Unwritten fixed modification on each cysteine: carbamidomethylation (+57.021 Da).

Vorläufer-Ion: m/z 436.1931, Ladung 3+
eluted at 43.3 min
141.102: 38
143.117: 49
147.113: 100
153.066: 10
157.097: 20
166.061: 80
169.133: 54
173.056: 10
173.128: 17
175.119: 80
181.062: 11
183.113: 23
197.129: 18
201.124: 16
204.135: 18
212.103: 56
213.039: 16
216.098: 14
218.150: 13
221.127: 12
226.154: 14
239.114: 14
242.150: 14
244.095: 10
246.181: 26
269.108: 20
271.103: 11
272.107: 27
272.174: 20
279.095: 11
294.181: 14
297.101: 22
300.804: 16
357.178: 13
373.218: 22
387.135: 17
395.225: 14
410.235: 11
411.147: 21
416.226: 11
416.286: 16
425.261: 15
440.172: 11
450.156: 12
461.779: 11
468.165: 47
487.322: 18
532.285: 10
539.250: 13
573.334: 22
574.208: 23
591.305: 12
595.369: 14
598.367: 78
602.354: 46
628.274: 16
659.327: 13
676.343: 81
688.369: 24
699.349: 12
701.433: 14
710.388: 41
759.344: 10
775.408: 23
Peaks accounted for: 147.113 -> y1, 294.181 -> y2, 395.225 -> y3, 532.285 -> y4, 676.343 -> y6, 166.061 -> b1, 297.101 -> b2, 411.147 -> b3, 468.165 -> b4, 279.095 -> b2-H2O, 450.156 -> b4-H2O, 269.108 -> a2, 440.172 -> a4
Sequence: (fo)-HMNGYGSHTFK
Est. probability: 90%
Lower-ranked matches: none close
Chemical formula: C57H79N17O17S
Calculated monoisotopic mass: 1305.5561 Da
Error: +1.1 ppm
Intensity explained: 28%
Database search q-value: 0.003

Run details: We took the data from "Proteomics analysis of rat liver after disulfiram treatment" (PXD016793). Source species: Rattus norvegicus. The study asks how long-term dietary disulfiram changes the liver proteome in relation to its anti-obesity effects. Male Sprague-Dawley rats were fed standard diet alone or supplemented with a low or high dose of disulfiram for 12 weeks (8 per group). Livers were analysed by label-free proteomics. Sample details: strain: Sprague-Dawley; material: liver; treatment: disulfiram; dose: 100 mg/kg body weight; medium: standard diet; time: 12 weeks. Digestion of the proteins employed trypsin. Acquired on Q Exactive with HCD.